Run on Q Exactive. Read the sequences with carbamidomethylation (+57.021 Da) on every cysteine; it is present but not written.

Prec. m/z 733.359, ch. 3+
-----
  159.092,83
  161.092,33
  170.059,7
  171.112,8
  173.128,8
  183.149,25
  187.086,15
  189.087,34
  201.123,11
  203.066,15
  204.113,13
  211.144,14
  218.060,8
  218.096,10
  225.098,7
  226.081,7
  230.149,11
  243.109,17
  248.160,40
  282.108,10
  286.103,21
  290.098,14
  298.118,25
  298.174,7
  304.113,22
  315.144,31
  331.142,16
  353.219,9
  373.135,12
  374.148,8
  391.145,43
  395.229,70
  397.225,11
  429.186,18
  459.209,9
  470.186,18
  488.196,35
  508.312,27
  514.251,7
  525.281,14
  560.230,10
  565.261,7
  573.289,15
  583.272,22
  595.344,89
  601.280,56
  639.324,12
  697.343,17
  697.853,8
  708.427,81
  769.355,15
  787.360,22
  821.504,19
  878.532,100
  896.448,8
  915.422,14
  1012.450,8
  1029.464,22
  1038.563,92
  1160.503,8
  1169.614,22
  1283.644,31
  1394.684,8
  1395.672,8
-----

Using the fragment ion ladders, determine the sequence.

Precursor at m/z 733.359 and 3+, hence neutral mass 2197.055 Da.

Series: y; read from: C-terminus; start: water plus a proton (19.018):
y2 248.160: +229.142 = a gap that could be K + T
y3 395.229: +147.069 = F
y4 508.312: +113.083 = L/I
y5 595.344: +87.032 = S
y6 708.427: +113.083 = L/I
y7 821.504: +113.077 = L/I
y8 878.532: +57.028 = G
y9 1038.563: +160.031 = C(+57.02)
y11 1283.644: +245.081 = a gap that could be M + N
Subtract the last y ion from the whole peptide (MH+): 914.42 = a gap, left open

Beginning at a proton (1.007), read the b ions from the N-terminus:
b2 189.087: +188.080 = a gap that could be G + M, or S + T
b3 304.113: +115.026 = D
b4 391.145: +87.032 = S
b5 488.196: +97.051 = P
b6 601.280: +113.084 = L/I
b7 787.360: +186.080 = W
b8 915.422: +128.062 = Q
b9 1029.464: +114.042 = N
b10 1160.503: +131.039 = M

These steps get as far as [188.080 Da]DSPLWQNMCGLLSLF[229.142 Da], leaving the gaps open. Mass does not tell L from I, so L stands for either.

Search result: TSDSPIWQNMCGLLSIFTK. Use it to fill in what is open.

188.080 Da is TS, whose residues add up to 188.080.
229.142 Da is TK, whose residues add up to 229.143.
Its calculated mass is 2197.055 Da, and the precursor gives 2197.055.

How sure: firm, 99%
Peak identities: {"159.092": "imm W", "161.092": "a2", "171.112": "internal GL", "173.128": "internal LS-CO", "183.149": "internal PI-CO", "189.087": "b2", "201.123": "internal LS", "203.066": "internal SD", "211.144": "internal PI", "218.060": "internal CG", "230.149": "y2-H2O", "243.109": "internal QN", "248.160": "y2", "286.103": "b3-H2O", "290.098": "internal SDS", "298.174": "y5 2+", "304.113": "b3", "315.144": "internal WQ", "331.142": "internal CGL", "373.135": "b4-H2O", "374.148": "internal QNM", "391.145": "b4", "395.229": "y3", "397.225": "internal PIW", "429.186": "internal WQN", "470.186": "b5-H2O", "488.196": "b5", "508.312": "y4", "525.281": "internal PIWQ", "560.230": "internal WQNM", "573.289": "a6", "583.272": "b6-H2O", "595.344": "y5", "601.280": "b6", "639.324": "internal PIWQN", "708.427": "y6", "769.355": "b7-H2O", "787.360": "b7", "821.504": "y7", "878.532": "y8", "915.422": "b8", "1029.464": "b9", "1038.563": "y9", "1160.503": "b10", "1283.644": "y11", "1394.684": "y12-NH3", "1395.672": "y12-NH3 isotope"}